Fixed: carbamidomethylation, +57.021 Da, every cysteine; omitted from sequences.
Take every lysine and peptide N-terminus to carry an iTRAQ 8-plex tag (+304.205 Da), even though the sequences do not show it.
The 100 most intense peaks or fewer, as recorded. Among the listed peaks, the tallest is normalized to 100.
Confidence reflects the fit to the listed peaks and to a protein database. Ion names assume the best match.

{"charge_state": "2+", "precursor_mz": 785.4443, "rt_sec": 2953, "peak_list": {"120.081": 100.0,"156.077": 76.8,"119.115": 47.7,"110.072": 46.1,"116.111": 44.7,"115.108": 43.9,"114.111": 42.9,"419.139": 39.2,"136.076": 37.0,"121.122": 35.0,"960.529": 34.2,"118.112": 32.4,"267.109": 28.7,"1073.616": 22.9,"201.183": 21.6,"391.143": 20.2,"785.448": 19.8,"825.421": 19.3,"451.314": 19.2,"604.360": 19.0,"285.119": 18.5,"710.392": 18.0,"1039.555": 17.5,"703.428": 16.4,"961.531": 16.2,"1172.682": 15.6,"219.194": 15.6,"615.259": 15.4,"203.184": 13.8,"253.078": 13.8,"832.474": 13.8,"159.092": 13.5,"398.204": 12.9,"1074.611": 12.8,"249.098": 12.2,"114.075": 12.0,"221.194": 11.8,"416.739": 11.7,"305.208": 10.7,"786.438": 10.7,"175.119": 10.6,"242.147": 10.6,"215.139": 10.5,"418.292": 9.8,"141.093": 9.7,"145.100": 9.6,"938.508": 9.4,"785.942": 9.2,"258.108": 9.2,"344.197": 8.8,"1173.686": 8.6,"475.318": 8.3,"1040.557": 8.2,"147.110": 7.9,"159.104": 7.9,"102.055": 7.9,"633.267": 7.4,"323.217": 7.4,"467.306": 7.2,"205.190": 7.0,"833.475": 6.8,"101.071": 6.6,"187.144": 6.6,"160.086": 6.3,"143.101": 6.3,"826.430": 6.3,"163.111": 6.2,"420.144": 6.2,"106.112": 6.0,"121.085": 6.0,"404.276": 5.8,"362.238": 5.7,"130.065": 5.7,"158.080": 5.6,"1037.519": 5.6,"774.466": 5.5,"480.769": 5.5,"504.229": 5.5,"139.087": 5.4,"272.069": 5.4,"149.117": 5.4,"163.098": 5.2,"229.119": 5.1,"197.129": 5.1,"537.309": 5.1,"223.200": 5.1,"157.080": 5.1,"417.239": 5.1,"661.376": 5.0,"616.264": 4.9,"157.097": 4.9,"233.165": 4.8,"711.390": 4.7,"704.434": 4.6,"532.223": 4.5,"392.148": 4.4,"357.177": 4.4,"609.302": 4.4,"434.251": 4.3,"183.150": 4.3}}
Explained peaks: 101.07 is Imm-Q; 102.06 is Imm-E; 110.07 is Imm-H; 114.11 is reporter ion; 115.11 is reporter ion; 116.11 is reporter ion; 118.11 is reporter ion; 119.12 is reporter ion; 121.12 is reporter ion; 156.08 is y1; 157.08 is y1 iso1; 267.11 is y2-H2O; 285.12 is y2; 357.18 is internal VEQ; 362.24 is b1; 398.20 is y3; 475.32 is b2; 604.36 is b3; 703.43 is b4; 704.43 is b4 iso1; 785.45 is prec²⁺; 832.47 is b5; 833.48 is b5 iso1; 960.53 is b6; 961.53 is b6 iso1; 1073.62 is b7; 1074.61 is b7 iso1; 1172.68 is b8; 1173.69 is b8 iso1
Match: GLEVEQLVIEH (prob. 0.99)
Modifications: only the fixed ones; Matched intensity: 46%; Bonds covered: 10 of 10; Residues the ladder does not order: none

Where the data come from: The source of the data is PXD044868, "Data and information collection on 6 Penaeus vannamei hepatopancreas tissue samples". Sample source (organism): Penaeus vannamei. Experimental condition: material: hepatopancreas; treatment: white spot syndrome virus infection; time: 12 h post infection. Protease for the digest: trypsin. The instrument was Q Exactive HF.